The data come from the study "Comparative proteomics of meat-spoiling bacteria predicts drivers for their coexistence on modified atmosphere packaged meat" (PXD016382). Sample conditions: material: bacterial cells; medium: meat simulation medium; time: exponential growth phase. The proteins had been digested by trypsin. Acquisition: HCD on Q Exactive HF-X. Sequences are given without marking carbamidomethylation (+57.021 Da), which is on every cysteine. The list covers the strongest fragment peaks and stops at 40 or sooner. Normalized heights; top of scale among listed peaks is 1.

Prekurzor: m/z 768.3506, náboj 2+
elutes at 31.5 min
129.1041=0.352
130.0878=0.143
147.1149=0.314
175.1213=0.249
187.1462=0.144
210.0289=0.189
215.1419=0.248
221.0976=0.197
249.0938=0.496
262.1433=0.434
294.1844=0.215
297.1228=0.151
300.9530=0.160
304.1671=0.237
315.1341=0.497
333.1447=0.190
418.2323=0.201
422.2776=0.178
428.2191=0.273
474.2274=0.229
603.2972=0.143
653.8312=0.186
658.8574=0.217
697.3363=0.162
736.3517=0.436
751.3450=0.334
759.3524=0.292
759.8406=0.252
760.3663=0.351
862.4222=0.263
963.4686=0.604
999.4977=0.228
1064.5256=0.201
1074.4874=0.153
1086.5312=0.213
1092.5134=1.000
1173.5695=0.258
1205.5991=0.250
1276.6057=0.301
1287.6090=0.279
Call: M[Oxidation]TNSSTEMTDKFK
Probability: 0.99
PTMs: oxidation on M1
Formula: C62H102N16O25S2
Mass error: +14.5 ppm
Protein's organism: Brochothrix thermosphacta
Precursor neutral mass: 1534.687 Da
Annotation: 147.1149 = y1, 294.1844 = y2, 422.2776 = y3, 999.4977 = y8, 1086.5312 = y9, 1173.5695 = y10, 1287.6090 = y11, 249.0938 = b2, 129.1041 = y1-H2O, 130.0878 = y1-NH3, 221.0976 = a2, 736.3517 = parent-CH4SO++, 759.3524 = parent-H2O++, 759.8406 = parent-NH3++